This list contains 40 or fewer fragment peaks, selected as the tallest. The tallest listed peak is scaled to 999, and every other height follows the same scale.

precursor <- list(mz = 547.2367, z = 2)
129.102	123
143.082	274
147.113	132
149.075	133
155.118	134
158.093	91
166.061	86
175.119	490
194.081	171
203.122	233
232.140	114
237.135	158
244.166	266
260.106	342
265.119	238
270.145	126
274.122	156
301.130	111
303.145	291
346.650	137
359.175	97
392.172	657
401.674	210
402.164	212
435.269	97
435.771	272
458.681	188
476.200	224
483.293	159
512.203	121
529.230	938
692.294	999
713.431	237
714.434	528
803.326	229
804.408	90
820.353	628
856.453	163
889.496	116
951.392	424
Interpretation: (+43.01)-VMQYHGC(+57.02)R [0.99]
PTMs: carbamylation on the N-terminus and carbamidomethylation on C7
Chemical formula: C44H68N16O13S2
Monoisotopic mass: 1092.4593 Da
Cleavages seen: 6 of 7
Protein match: Exosome complex component 10 (EXOSC10, Q01780)
Protein positions: 87-94
Organism: Homo sapiens
Neutral mass: 1092.459 Da
Order taken from the database: G6-C7
Peak assignments: 143.082 [b1], 158.093 [y1-NH3], 175.119 [y1], 260.106 [int. MQ], 265.119 [y4^2], 274.122 [b2], 301.130 [int. YH], 346.650 [y5^2], 392.172 [y3], 402.164 [y6-NH3^2], 476.200 [y7^2], 512.203 [y4-NH3], 529.230 [y4], 692.294 [y5], 803.326 [y6-NH3], 820.353 [y6], 951.392 [y7]

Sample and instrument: The sample was obtained from Homo sapiens. Sample conditions: clinical group: histologically normal; time: adult; material: CD4+ T cells; extract: basic reversed-phase peptide fractionation; method: basic reversed-phase fractionation, LTQ Orbitrap Elite; fraction: 16. Peptides were produced with trypsin as the protease. The experiment used HCD for fragmentation.